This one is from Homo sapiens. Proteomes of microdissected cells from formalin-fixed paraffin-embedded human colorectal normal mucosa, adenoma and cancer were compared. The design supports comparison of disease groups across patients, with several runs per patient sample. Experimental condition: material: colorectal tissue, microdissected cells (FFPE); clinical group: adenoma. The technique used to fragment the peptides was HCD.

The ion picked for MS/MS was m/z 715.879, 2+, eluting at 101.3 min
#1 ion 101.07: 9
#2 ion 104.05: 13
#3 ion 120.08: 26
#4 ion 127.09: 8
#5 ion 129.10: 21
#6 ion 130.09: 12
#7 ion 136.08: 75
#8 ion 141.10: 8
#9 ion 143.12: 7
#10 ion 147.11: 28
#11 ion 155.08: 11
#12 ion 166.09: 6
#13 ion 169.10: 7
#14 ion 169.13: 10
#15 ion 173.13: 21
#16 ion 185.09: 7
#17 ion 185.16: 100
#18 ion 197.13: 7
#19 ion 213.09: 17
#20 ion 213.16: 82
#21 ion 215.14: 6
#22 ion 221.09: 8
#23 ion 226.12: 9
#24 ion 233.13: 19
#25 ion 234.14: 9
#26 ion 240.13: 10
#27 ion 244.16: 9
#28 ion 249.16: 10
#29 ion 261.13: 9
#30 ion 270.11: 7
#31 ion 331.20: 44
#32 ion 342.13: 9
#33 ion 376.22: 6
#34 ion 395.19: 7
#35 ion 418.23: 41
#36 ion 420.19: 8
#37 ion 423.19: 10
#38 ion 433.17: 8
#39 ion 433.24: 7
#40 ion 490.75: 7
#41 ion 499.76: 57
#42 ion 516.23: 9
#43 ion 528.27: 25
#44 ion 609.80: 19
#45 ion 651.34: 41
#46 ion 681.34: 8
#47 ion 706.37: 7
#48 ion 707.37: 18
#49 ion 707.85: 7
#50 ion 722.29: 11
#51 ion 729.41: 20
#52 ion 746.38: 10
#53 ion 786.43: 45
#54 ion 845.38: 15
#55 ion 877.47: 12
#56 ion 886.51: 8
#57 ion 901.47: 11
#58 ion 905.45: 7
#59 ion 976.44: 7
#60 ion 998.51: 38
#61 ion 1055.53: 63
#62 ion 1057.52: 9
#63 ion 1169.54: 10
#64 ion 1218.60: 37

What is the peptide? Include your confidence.
VLYGPDGPTISPSK
Reliability: high

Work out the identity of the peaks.
185.16 a(2), 213.16 b(2), 136.08 Imm-Y, 1055.53 y(11), 499.76 y(10) 2+, 786.43 y(8), 331.20 y(3), 418.23 y(4), 998.51 y(10), 1218.60 y(12), 147.11 y(1), 528.27 y(11) 2+, 129.10 y(1)-H2O, 729.41 y(7), 609.80 y(12) 2+, 707.37 p-NH3 2+, 213.09 internal PD, 130.09 y(1)-NH3, 155.08 internal GP, 234.14 y(2), 221.09 internal YG, 433.17 internal YGPD, 127.09 internal GP-CO, 197.13 internal TI-H2O, 490.75 y(10)-H2O 2+, 270.11 internal GPD, 185.09 internal SP, 433.24 b(4), 215.14 internal TI, 376.22 b(3)

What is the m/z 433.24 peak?
The identity of the m/z 433.24 peak is b(4): the first 4 residues (VLYG), charge 1+.

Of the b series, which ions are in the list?
b2, b3 and b4.

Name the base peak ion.
The peak at m/z 185.16 comes from a(2), that is, the first 2 residues (VL), charge 1+, minus CO.